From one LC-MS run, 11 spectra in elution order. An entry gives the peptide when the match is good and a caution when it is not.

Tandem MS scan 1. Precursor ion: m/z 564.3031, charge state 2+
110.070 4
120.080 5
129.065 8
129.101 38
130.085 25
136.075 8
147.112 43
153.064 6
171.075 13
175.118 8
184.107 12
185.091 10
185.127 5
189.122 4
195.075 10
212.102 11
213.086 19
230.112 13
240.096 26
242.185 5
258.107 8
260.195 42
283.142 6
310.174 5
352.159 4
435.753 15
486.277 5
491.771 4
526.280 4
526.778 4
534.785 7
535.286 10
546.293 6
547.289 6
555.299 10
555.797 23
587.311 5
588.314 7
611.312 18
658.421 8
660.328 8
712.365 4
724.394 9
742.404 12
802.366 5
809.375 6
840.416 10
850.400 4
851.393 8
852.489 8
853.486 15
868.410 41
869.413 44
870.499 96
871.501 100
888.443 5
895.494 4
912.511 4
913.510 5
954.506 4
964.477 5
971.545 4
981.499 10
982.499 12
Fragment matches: 147.11: y(1) | 260.20: y(2) | 658.42: y(5) | 870.50: y(7) | 435.75: y(7)^2 | 971.55: y(8) | 486.28: y(8)^2 | 258.11: b(2) | 868.41: b(7) | 981.50: b(8) | 129.10: y(1)-18 | 130.09: y(1)-17 | 242.19: y(2)-18 | 852.49: y(7)-18 | 240.10: b(2)-18 | 850.40: b(7)-18 | 129.07: a(1) | 230.11: a(2) | 840.42: a(7) | 555.30: parent-18^2 | 185.09: int(PD-28) | 213.09: int(PD) | 611.31: int(PDRLE) | 724.39: int(PDRLEI) | 869.41: b(7) isotope | 871.50: y(7) isotope | 982.50: b(8) isotope
Top candidate: [+42.0106]-NTPDRLEIK (very likely, 90%)
Modifications: acetylation on the N-terminus | Calculated monoisotopic mass: 1126.5982 Da | Error: -5.8 ppm | Measured neutral mass: 1126.592 Da | Order taken from the database: P3-D4, R5-E7

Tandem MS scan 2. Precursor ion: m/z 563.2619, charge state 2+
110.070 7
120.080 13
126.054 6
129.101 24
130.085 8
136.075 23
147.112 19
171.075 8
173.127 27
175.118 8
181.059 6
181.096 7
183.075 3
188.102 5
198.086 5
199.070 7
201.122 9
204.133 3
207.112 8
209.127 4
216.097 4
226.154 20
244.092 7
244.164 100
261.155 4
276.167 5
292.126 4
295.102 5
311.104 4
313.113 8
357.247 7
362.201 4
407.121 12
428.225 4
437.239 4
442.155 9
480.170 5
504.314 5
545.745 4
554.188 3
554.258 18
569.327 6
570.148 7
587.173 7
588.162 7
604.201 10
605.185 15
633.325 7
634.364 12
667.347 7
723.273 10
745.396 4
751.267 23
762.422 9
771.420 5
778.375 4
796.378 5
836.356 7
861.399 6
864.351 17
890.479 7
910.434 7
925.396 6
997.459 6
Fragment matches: 147.11: y(1) | 244.16: y(2) | 357.25: y(3) | 504.31: y(4) | 667.35: y(5) | 796.38: y(6) | 910.43: y(7) | 997.46: y(8) | 216.10: b(2) | 129.10: y(1)-18 | 130.09: y(1)-17 | 226.15: y(2)-18 | 778.38: y(6)-18 | 198.09: b(2)-18 | 199.07: b(2)-17 | 313.11: b(3)-17 | 442.16: b(4)-17 | 604.20: b(5)-18 | 605.19: b(5)-17 | 751.27: b(6)-18 | 864.35: b(7)-18 | 188.10: a(2) | 554.26: parent-18^2 | 244.09: int(NE) | 311.10: int(M[+31.9898]F) | 407.12: int(NEM[+31.9898]) | 554.19: int(NEM[+31.9898]F) | 120.08: imm(F)
Top candidate: QSNEM[+31.9898]FLPK (very likely, 90%)
Modifications: dioxidation on M5 | Calculated monoisotopic mass: 1124.5172 Da | Error: -7.1 ppm | Measured neutral mass: 1124.509 Da | Order taken from the database: none

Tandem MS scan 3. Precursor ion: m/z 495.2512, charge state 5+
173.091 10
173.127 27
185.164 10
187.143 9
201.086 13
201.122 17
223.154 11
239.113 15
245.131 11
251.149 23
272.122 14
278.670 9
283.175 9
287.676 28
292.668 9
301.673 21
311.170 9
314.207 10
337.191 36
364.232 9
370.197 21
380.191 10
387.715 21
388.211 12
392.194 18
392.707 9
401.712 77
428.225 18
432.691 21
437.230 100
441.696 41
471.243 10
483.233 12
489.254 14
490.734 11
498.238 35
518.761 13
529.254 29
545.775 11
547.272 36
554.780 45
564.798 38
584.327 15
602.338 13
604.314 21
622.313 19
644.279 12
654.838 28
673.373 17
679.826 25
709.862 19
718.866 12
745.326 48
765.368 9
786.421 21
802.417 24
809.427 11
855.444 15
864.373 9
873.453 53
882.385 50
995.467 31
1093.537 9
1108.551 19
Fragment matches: 392.19: y(3) | 529.25: y(4) | 644.28: y(5) | 745.33: y(6) | 882.39: y(7) | 441.70: y(7)^2 | 995.47: y(8) | 498.24: y(8)^2 | 1108.55: y(9) | 554.78: y(9)^2 | 604.31: y(10)^2 | 654.84: y(11)^2 | 718.87: y(13)^2 | 251.15: b(2) | 388.21: b(3) | 489.25: b(4) | 245.13: b(4)^2 | 602.34: b(5) | 301.67: b(5)^2 | 673.37: b(6) | 337.19: b(6)^2 | 802.42: b(7) | 401.71: b(7)^2 | 873.45: b(8) | 437.23: b(8)^2 | 518.76: b(9)^2 | 1093.54: b(10) | 547.27: b(10)^2 | 201.12: y(2)-17 | 864.37: y(7)-18 | 432.69: y(7)-18^2 | 545.78: y(9)-18^2 | 709.86: y(13)-18^2 | 471.24: b(4)-18 | 584.33: b(5)-18 | 292.67: b(5)-18^2 | 392.71: b(7)-18^2 | 855.44: b(8)-18 | 428.23: b(8)-18^2 | 223.15: a(2) | 173.09: int(AT) | 201.09: int(AE) | 239.11: int(HT) | 272.12: int(AEA) | 314.21: int(TVI) | 364.23: int(ILH)
Top candidate: HIHTLAEAYGATVILHTDHC[+71.0371]AK (likely, 75%); alternatively none of these (long shot, 25%)
Measured neutral mass: 2471.220 Da

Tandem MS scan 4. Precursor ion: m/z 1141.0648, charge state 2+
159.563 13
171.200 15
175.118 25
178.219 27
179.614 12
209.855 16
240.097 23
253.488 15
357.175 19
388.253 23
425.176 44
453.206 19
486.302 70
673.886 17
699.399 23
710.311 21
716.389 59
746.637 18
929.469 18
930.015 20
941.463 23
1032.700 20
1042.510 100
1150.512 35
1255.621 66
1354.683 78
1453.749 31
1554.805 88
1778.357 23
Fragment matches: 175.12: y(1) | 486.30: y(4) | 716.39: y(6) | 1042.51: y(10) | 1255.62: y(12) | 1354.68: y(13) | 1453.75: y(14) | 1554.81: y(15) | 240.10: b(2)-18 | 425.18: b(4)-18 | 710.31: b(7)-17
Top candidate: EQQGANVTVVNVGGPDTEPTLR (very likely, 90%)
Modifications: none | Calculated monoisotopic mass: 2280.1346 Da | Error: -8.6 ppm | Measured neutral mass: 2280.115 Da | Order taken from the database: E1-V7, N11-V12, G13-D16, T17-E18, P19-L21

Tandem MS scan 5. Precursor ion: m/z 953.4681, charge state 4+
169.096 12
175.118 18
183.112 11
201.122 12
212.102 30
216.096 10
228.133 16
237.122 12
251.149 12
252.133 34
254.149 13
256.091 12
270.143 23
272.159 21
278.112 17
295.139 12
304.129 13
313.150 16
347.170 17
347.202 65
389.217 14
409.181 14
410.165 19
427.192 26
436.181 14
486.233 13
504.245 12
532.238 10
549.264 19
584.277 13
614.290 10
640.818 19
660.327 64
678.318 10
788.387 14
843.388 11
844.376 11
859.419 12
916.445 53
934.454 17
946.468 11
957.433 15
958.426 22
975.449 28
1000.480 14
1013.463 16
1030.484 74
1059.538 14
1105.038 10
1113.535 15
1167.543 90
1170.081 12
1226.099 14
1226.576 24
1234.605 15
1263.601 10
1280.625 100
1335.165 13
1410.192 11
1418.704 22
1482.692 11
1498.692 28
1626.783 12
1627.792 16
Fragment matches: 175.12: y(1) | 347.20: y(3) | 660.33: y(6) | 788.39: y(7) | 859.42: y(8) | 916.45: y(9) | 1030.48: y(10) | 1167.54: y(11) | 584.28: y(11)^2 | 1280.63: y(12) | 640.82: y(12)^2 | 1498.69: y(13) | 1626.78: y(14) | 1113.54: y(20)^2 | 1170.08: y(21)^2 | 1234.61: y(22)^2 | 1418.70: y(26)^2 | 272.16: b(3) | 549.26: b(5) | 975.45: b(9) | 1013.46: y(10)-17 | 1263.60: y(12)-17 | 1105.04: y(20)-17^2 | 1226.10: y(22)-17^2 | 1410.19: y(26)-17^2 | 254.15: b(3)-18 | 532.24: b(5)-17 | 843.39: b(8)-18 | 844.38: b(8)-17 | 957.43: b(9)-18 | 958.43: b(9)-17 | 1226.58: b(12)-18 | 169.10: int(PA) | 183.11: int(TV-18) | 201.12: int(TV) | 212.10: int(NP) | 216.10: int(NT) | 228.13: int(LN) | 251.15: int(LH) | 252.13: int(PAT-18) | 270.14: int(PAT) | 278.11: int(YN) | 295.14: int(PNT-18) | 313.15: int(PNT) | 347.17: int(KW[+31.9898]) | 427.19: int(NPNT) | 436.18: int(GTYN) | 1627.79: y(14) isotope
Top candidate: IGTYNPNTNPATVELNLDSAVKW[+31.9898]LHNGAQPTDTAR (very likely, 90%)
Modifications: dioxidation on W23 | Calculated monoisotopic mass: 3809.8609 Da | Error: -4.6 ppm | Measured neutral mass: 3809.843 Da | Order taken from the database: I1-T3, Y4-N5, P6-N9, P10-V13, N16-V21, P30-D32, T33-A34

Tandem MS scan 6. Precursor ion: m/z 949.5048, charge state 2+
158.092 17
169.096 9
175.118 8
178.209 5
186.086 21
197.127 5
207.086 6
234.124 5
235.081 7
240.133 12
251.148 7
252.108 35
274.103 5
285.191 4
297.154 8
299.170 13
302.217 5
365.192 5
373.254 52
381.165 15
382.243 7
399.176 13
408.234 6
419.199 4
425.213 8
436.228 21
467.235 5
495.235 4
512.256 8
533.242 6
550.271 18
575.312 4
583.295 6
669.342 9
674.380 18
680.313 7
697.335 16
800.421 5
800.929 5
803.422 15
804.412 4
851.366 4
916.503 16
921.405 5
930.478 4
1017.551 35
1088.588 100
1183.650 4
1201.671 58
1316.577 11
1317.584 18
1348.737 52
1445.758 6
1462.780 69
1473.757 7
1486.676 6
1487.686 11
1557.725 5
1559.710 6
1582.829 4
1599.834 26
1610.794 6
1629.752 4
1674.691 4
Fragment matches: 302.22: y(2) | 373.25: y(3) | 575.31: y(5) | 674.38: y(6) | 803.42: y(7) | 916.50: y(8) | 1017.55: y(9) | 1088.59: y(10) | 1201.67: y(11) | 1348.74: y(12) | 1462.78: y(13) | 1599.83: y(14) | 800.42: y(14)^2 | 186.09: b(2) | 299.17: b(3) | 436.23: b(4) | 550.27: b(5) | 697.34: b(6) | 285.19: y(2)-17 | 1445.76: y(13)-17 | 419.20: b(4)-17 | 533.24: b(5)-17 | 680.31: b(6)-17 | 158.09: a(2) | 408.23: a(4) | 669.34: a(6) | 251.15: int(IH) | 252.11: int(HN) | 274.10: int(SDA) | 365.19: int(IHN) | 399.18: int(HNF) | 512.26: int(IHNF) | 800.93: y(14)^2 isotope
Top candidate: NAIHNFIATLEVSDAVR[+28.0313] (long shot, 35%); alternatively none of these (likely, 65%)
Measured neutral mass: 1896.995 Da

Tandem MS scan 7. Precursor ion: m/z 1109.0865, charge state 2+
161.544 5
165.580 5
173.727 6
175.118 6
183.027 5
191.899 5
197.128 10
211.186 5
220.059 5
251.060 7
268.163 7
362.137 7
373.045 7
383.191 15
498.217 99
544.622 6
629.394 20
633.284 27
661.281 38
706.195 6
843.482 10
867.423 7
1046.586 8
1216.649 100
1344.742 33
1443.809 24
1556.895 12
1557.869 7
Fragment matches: 175.12: y(1) | 629.39: y(5) | 843.48: y(7) | 1216.65: y(10) | 1344.74: y(11) | 1443.81: y(12) | 1556.90: y(13) | 197.13: b(2) | 268.16: b(3) | 383.19: b(4) | 498.22: b(5) | 661.28: b(6) | 633.28: a(6)
Top candidate: [+26.0157]-LGADDYIVKPFEVDELVLR (very likely, 90%)
Modifications: an acetaldehyde adduct on the N-terminus | Calculated monoisotopic mass: 2216.1729 Da | Error: -6.5 ppm | Measured neutral mass: 2216.158 Da | Order taken from the database: L1-G2, P10-E12, V13-D14, E15-L18

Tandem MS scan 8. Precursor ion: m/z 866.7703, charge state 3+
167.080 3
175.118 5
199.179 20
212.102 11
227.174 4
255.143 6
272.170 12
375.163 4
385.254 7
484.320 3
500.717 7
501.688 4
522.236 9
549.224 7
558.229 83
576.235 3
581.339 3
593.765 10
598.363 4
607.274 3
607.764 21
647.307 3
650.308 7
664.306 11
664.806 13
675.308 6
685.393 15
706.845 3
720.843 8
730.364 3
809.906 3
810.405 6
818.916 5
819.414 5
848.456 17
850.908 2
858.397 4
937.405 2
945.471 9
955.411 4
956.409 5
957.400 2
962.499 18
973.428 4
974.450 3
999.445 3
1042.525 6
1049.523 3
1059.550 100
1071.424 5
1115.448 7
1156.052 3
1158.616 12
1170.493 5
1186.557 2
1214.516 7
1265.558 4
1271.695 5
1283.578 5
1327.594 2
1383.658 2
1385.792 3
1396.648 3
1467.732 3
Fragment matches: 175.12: y(1) | 272.17: y(2) | 385.25: y(3) | 484.32: y(4) | 598.36: y(5) | 685.39: y(6) | 848.46: y(7) | 962.50: y(8) | 1059.55: y(9) | 1158.62: y(10) | 1271.70: y(11) | 1186.56: y(21)^2 | 227.17: b(2) | 1115.45: b(10) | 1214.52: b(11) | 1327.59: b(12) | 255.14: y(2)-17 | 581.34: y(5)-17 | 945.47: y(8)-17 | 1042.53: y(9)-17 | 199.18: a(2) | 212.10: int(PN) | 375.16: int(PNY) | 576.24: int(PNYSN) | 675.31: int(PNYSNV)
Top candidate: IIGEGLTYDDVLLVPNYSNVLPR and a calcium ion in place of two protons (+37.947 Da), position not fixed by the fragments (very likely, 90%)
Measured neutral mass: 2597.289 Da

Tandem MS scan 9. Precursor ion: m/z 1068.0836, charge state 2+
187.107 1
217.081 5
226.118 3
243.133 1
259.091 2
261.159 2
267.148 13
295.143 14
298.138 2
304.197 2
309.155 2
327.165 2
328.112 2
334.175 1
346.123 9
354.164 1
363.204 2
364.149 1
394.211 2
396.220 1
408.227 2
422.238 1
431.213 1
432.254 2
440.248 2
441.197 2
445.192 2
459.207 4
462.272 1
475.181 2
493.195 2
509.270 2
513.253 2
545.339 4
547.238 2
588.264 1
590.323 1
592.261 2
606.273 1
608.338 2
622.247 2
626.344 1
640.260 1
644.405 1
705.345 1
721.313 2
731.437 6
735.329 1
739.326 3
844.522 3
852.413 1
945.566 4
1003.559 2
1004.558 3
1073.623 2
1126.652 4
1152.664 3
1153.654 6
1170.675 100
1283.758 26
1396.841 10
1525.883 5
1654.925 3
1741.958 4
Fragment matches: 304.20: y(2) | 432.25: y(3) | 545.34: y(4) | 644.41: y(5) | 731.44: y(6) | 844.52: y(7) | 945.57: y(8) | 1073.62: y(9) | 1170.68: y(10) | 1283.76: y(11) | 1396.84: y(12) | 1525.88: y(13) | 1654.93: y(14) | 1741.96: y(15) | 295.14: b(2) | 394.21: b(3) | 739.33: b(6) | 852.41: b(7) | 1152.66: y(10)-18 | 1153.65: y(10)-17 | 721.31: b(6)-18 | 267.15: a(2) | 187.11: int(VS) | 217.08: int(SE) | 226.12: int(PQ) | 243.13: int(EI) | 259.09: int(EE) | 309.16: int(PQT-18) | 327.17: int(PQT) | 328.11: int(SEE-18) | 334.18: int(FVS) | 346.12: int(SEE) | 440.25: int(LPQT) | 445.19: int(VSEE) | 459.21: int(SEEI) | 626.34: int(PQTLSV)
Top candidate: FFVSEEILPQTLSVLQTR[+28.0313] (very likely, 90%)
Modifications: dimethylation on R18 | Calculated monoisotopic mass: 2134.1674 Da | Error: -6.9 ppm | Measured neutral mass: 2134.153 Da | Order taken from the database: T17-R18

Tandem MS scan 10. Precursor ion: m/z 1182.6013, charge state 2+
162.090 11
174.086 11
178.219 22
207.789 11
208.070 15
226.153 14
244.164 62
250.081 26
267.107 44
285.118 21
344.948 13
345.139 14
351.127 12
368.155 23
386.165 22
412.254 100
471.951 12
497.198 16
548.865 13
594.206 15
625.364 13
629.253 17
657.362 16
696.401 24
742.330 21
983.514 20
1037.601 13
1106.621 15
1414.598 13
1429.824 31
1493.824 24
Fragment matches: 244.16: y(2) | 412.25: y(4) | 625.36: y(6) | 696.40: y(7) | 1493.82: y(14) | 285.12: b(2) | 386.17: b(3) | 629.25: b(5) | 742.33: b(6) | 226.15: y(2)-18 | 1106.62: y(11)-64 | 267.11: b(2)-18 | 368.16: b(3)-18 | 497.20: b(4)-18 | 345.14: int(TEN)
Top candidate: [+42.0106]-NQTENIEPLLDM[+15.9949]VIANVPAPK (toss-up, 40%); alternatively none of these (toss-up, 60%)
Measured neutral mass: 2363.188 Da

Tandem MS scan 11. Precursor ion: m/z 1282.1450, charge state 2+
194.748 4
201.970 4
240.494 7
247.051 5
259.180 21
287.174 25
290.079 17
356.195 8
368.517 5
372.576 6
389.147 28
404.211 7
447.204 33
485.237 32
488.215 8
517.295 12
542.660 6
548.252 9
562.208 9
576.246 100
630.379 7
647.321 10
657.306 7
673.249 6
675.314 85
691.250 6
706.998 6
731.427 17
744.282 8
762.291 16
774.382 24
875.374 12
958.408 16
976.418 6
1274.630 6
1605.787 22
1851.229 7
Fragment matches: 404.21: y(3) | 517.30: y(4) | 630.38: y(5) | 731.43: y(6) | 1274.63: y(11) | 1605.79: y(14) | 287.17: b(2) | 447.20: b(3) | 576.25: b(4) | 675.31: b(5) | 774.38: b(6) | 657.31: b(5)-18 | 259.18: a(2) | 548.25: a(4) | 647.32: a(5) | 290.08: int(C[+57.0215]E) | 389.15: int(C[+57.0215]EV) | 488.22: int(C[+57.0215]EVV) | 562.21: int(PAYDD) | 691.25: int(PAYDDE)
Top candidate: [+26.0157]-LFC[+57.0215]EVVIAPAYDDEAITILQEK (very likely, 90%)
Modifications: an acetaldehyde adduct on the N-terminus and carbamidomethylation on C3 | Calculated monoisotopic mass: 2562.2927 Da | Error: -6.7 ppm | Measured neutral mass: 2562.275 Da | Order taken from the database: L1-F2, I7-A8, P9-Y11, D12-I16, Q20-K22

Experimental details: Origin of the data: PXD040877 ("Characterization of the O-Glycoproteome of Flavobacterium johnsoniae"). Sample source (organism): Flavobacterium johnsoniae UW101. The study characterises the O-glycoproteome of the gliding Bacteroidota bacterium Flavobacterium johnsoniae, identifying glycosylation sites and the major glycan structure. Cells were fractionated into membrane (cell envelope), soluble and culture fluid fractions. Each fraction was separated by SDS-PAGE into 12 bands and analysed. The sample: strain: UW101; material: soluble fraction; extract: SDS-PAGE gel bands, trypsin digest. Enzyme used for proteolysis: trypsin. Analysis was carried out on Orbitrap Fusion Lumos.